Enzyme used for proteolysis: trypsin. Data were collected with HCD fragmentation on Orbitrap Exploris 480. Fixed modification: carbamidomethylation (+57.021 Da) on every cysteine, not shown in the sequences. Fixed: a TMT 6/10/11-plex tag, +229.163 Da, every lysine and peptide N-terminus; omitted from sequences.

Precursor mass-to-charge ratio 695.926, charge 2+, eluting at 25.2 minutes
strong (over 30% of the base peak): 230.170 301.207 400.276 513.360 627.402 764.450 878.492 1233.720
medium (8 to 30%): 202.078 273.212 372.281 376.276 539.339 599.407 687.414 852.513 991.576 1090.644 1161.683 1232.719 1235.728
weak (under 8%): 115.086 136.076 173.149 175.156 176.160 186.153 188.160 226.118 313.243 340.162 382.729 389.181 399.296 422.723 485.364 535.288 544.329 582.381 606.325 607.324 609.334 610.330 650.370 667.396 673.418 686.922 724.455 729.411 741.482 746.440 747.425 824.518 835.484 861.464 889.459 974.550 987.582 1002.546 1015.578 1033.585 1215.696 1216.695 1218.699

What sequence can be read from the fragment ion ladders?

Since the precursor at m/z 695.926 has charge 2+, its neutral mass is 1389.837 Da.

Stepping through the y ions from the C-terminus, beginning from water plus a proton (19.018):
y1 376.276: +357.258 = K(+229.16)
y2 539.339: +163.063 = Y
y3 667.396: +128.057 = Q
y4 764.450: +97.054 = P
y5 878.492: +114.042 = N
y6 991.576: +113.084 = L/I
y7 1090.644: +99.068 = V
End of the y ladder to MH+: 300.20 = A with the terminal +229.16

b ions, from the N-terminus, starting at a proton (1.007):
b1 301.207: +300.200 = A with the terminal +229.16
b2 400.276: +99.069 = V
b3 513.360: +113.084 = L/I
b4 627.402: +114.042 = N
b5 724.455: +97.053 = P
b6 852.513: +128.058 = Q
b7 1015.578: +163.065 = Y
Taking water and the last b ion from MH+ leaves 357.26 = K(+229.16)

The matched peptide reads AVLNPQYK and has a calculated mass of 1389.839 Da. These steps cannot tell L from I.

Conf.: 99%
Marked peaks:
ion	m/z
y4	764.45
b4	627.40
b2	400.28
whole tag	230.17
b1	301.21
b3	513.36
y5	878.49
y2	539.34
y6	991.58
y1	376.28
parent-NH3++	687.41
a2	372.28
a1	273.21
y7	1090.64
b6	852.51
a4	599.41
b7	1015.58
y3	667.40
a3	485.36
y5-NH3	861.46
internal-PQ	226.12
y4++	382.73
a6	824.52
y3-NH3	650.37
parent-H2O++	686.92
y4-H2O	746.44
b5	724.46
a7	987.58
internal-PQY	389.18
imm. Y	136.08
b6-NH3	835.48
internal-NPQ	340.16
y4-NH3	747.43
y6-NH3	974.55